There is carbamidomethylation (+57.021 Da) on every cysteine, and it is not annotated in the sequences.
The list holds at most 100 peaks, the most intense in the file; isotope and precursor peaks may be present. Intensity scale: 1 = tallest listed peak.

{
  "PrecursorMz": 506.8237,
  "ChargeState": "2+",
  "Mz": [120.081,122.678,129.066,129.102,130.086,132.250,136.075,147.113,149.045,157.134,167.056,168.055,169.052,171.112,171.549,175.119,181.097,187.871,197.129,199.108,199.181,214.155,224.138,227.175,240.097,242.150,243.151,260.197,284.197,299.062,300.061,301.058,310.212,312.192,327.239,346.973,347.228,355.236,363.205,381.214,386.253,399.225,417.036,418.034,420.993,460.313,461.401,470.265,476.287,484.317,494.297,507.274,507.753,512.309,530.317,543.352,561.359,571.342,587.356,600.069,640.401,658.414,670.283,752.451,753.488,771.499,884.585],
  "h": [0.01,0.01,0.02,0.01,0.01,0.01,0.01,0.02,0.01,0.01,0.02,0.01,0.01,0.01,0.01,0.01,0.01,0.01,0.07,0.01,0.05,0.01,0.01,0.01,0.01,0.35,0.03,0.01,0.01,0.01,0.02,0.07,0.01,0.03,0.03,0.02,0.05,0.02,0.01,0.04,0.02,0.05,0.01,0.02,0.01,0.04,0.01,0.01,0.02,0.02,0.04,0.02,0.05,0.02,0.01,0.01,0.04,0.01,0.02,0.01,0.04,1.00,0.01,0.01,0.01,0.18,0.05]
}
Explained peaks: y(1) +K at 147.113 | y(2) +L at 260.197 | y(3) +S at 347.228 | y(4) +L at 460.313 | y(5) +T at 561.359 | y(6) +P at 658.414 | y(7) +L at 771.499 | y(7)^2+ at 386.253 | y(8) +L at 884.585 | b(2) +GA at 129.066 | b(3) +L at 242.150 | b(4) +L at 355.236 | y(1)-18 at 129.102 | y(1)-17 at 130.086 | y(5)-18 at 543.352 | y(6)-18 at 640.401 | y(7)-18 at 753.488 | b(3)-18 at 224.138 | a(3) at 214.155 | a(4) at 327.239 | internal PT-28 at 171.112 | internal PT-18 at 181.097 | internal PT at 199.108 | internal LL-28 at 199.181 | internal LL at 227.175 | internal LPT at 312.192 | internal PTLS at 399.225 | internal PTLSL at 512.309 | b(3) isotope at 243.151
Proposed peptide: GALLPTLSLK - 0.99
Modified residues: none
Explained intensity: 79%
Neutral mass: 1011.633 Da

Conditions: The study covers Spodoptera frugiperda and Trichoplusia ni. Sample details: strain: High Five; material: cells; extract: tryptic peptides, high pH reversed-phase prefractionated; method: MaxQuant Andromeda peak list, HCD FTMS. The proteins underwent trypsin digestion. Where isotope peaks gave a fragment's charge, it was converted to its singly charged m/z.